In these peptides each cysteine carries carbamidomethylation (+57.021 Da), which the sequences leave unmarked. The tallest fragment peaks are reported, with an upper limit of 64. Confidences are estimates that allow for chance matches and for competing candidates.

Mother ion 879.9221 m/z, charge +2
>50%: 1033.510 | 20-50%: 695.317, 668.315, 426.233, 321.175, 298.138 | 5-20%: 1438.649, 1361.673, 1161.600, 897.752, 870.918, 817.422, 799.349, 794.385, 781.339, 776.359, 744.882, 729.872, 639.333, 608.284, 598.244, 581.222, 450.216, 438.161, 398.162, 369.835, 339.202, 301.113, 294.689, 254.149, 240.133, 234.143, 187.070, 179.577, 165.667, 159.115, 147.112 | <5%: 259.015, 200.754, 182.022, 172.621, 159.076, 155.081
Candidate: GENPGE[Methyl]KPAAVSSAESSK
Assignment confidence: very likely
Alternatives: none
Modifications: methylation on E6; Molecular formula: C72H119N21O30; Bond coverage: 12 of 17; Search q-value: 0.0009; Protein match: Peptidase families S8 and S53, subtilisin, kexin, sedolisin (Fjoh_1190, A5FKP7); Protein positions: 507-524; Order taken from the database: G1-E2, G5-E6, P8-A10, S13-A14
Peak identities:
1033.510 y11
426.233 int(PGE[Methyl]K)
298.138 int(PGE[Methyl])
321.175 y3
695.317 y7
1161.600 y12
729.872 y15 2+
301.113 b3
1361.673 y14
187.070 b2
234.143 y2
147.112 y1
598.244 b6
581.222 b6-NH3
438.161 b5-NH3
240.133 int(PAA)
608.284 y6
870.918 parent-H2O 2+
794.385 y8
339.202 int(PAAV)
450.216 y4
398.162 b4
155.081 int(PG)
159.076 a2

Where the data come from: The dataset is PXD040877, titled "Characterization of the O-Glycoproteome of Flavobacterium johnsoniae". This one is from Flavobacterium johnsoniae UW101. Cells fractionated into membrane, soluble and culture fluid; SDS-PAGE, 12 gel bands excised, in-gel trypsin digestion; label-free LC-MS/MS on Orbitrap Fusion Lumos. Sample conditions: strain: UW101; material: soluble fraction; extract: SDS-PAGE gel bands, trypsin digest. Enzyme used for proteolysis: trypsin. Acquired on Orbitrap Fusion Lumos.